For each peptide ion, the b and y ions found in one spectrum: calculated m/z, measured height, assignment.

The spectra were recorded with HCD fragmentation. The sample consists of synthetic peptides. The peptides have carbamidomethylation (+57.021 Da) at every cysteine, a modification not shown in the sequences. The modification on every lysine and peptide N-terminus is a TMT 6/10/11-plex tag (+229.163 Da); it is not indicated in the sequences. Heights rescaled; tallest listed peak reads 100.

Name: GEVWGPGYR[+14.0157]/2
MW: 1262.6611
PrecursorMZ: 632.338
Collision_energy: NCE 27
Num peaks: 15
189.1346 100 y1
287.1917 17 b1
352.1979 5 y2
416.2343 83 b2
489.2456 13 y8++
506.2722 17 y4
515.3027 79 b3
563.2936 42 y5
701.3820 64 b4
749.3729 44 y6
758.4034 61 b5
848.4413 34 y7
912.4777 34 b7
977.4839 9 y8
1075.5410 50 b8

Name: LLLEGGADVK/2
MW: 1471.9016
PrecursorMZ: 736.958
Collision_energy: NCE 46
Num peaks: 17
343.2543 100 b1
376.2757 32 y1
456.3383 60 b2
475.3441 39 y2
569.4224 19 b3
590.3711 6 y3
661.4082 2 y4
698.4650 11 b4
718.4297 3 y5
755.4865 5 b5
775.4511 8 y6
812.5079 5 b6
883.5450 2 b7
904.4937 4 y7
998.5720 8 b8
1017.5778 2 y8
1130.6619 1 y9

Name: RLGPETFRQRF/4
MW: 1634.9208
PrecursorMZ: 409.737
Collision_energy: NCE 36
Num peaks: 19
166.0863 22 y1
193.6393 41 b1++
278.6920 68 b3++
303.6772 7 y4++
322.1874 15 y2
327.2184 22 b4++
360.8577 6 y8+++
386.2713 5 b1
391.7397 100 b5++
396.2346 13 b8+++
427.7352 25 y6++
438.9208 7 b9+++
442.2636 51 b6++
450.2459 40 y3
492.2565 35 y7++
515.7978 13 b7++
540.7829 41 y8++
569.2936 31 y9++
625.8356 26 y10++